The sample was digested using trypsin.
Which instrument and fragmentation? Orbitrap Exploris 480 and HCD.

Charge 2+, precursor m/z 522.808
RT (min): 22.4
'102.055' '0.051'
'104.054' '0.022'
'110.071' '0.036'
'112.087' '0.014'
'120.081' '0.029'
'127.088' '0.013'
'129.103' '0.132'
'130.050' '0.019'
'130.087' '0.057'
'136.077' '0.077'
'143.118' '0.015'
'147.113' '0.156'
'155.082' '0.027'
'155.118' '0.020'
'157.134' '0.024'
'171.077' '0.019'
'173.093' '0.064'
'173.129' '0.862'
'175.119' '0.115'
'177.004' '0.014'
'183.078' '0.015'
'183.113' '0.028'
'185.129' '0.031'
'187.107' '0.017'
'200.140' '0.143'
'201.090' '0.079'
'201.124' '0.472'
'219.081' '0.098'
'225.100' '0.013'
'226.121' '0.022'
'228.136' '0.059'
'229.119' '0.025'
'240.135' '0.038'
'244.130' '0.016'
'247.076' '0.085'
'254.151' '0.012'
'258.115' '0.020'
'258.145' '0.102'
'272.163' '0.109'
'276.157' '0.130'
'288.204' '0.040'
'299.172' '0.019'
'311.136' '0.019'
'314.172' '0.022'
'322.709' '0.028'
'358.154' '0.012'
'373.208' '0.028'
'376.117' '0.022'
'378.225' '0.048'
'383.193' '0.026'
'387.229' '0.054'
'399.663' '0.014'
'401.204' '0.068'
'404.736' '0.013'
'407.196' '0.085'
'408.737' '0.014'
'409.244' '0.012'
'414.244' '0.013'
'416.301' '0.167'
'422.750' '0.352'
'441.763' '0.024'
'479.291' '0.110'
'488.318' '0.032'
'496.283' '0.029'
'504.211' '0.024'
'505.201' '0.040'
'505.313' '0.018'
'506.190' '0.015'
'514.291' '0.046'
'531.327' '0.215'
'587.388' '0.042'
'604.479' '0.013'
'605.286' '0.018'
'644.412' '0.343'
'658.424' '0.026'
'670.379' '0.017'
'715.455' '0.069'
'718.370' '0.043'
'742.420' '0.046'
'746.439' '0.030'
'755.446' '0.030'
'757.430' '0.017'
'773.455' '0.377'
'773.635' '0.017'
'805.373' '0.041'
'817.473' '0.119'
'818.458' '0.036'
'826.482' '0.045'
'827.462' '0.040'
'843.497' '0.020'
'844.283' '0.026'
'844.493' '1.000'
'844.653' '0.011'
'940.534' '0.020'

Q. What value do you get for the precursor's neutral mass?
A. 1043.601 Da, found by subtracting 1.00728 from the m/z and multiplying the difference by 2.

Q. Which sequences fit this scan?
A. SLAELDKLR
Probability correct: 99%
Other candidates: none found

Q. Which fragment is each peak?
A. {"y1": 175.119, "y2": 288.204, "y3": 416.301, "y4": 531.327, "y5": 644.412, "y5 2+": 322.709, "y6": 773.455, "y6 2+": 387.229, "y7": 844.493, "y7 2+": 422.750, "y8 2+": 479.291, "b2": 201.124, "b3": 272.163, "b4": 401.204, "b5": 514.291, "y6-H2O": 755.446, "y6-H2O 2+": 378.225, "y7-H2O": 826.482, "y7-NH3": 827.462, "b2-H2O": 183.113, "b3-H2O": 254.151, "b4-H2O": 383.193, "b5-H2O": 496.283, "a2": 173.129, "a4": 373.208, "internal LA-CO": 157.134, "internal AE-CO": 173.093, "internal AE-H2O": 183.078, "internal LA": 185.129, "internal AE": 201.090, "internal LD": 229.119, "internal DK": 244.130, "internal LAE": 314.172, "immonium E": 102.055, "immonium R-NH3": 112.087}

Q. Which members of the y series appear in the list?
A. y1, y2, y3, y4, y5, y6, y7 and y8.

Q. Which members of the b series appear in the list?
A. b2, b3, b4 and b5.

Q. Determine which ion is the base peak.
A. That peak, m/z 844.493, is y7: the last 7 residues (AELDKLR), charge 1+.